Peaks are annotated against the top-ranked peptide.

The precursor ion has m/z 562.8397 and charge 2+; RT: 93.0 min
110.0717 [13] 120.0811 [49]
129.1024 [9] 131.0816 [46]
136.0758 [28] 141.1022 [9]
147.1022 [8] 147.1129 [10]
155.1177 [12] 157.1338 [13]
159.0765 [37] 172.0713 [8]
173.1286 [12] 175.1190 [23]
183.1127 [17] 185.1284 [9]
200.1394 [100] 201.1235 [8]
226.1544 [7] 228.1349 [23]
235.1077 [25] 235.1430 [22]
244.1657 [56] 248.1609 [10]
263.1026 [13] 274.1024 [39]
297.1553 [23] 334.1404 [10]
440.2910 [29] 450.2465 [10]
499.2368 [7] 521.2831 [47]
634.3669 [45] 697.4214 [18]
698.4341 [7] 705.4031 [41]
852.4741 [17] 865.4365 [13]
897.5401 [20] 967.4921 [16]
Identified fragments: 147.1129 -> y1, 244.1657 -> y2, 440.2910 -> y4, 697.4214 -> y7, 897.5401 -> y9, 228.1349 -> b2, 129.1024 -> y1-18, 226.1544 -> y2-18, 297.1553 -> b3-18, 200.1394 -> a2
Rank 1: NISIGTVPVPK
Confidence: 0.99
Modifications: none; Elemental formula: C51H89N13O15; Theoretical neutral mass: 1123.6601 Da; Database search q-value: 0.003; Source protein: Enoyl reductase (ER) domain-containing protein (CHLRE_11g476550v5, A8J6Y3); Taxon: Chlamydomonas reinhardtii; Observed mass: 1123.665 Da

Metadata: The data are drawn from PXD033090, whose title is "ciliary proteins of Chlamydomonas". Biological source: Chlamydomonas reinhardtii. The enzyme used for digestion was trypsin. The instrument in this experiment was Q Exactive HF; ions were fragmented by HCD.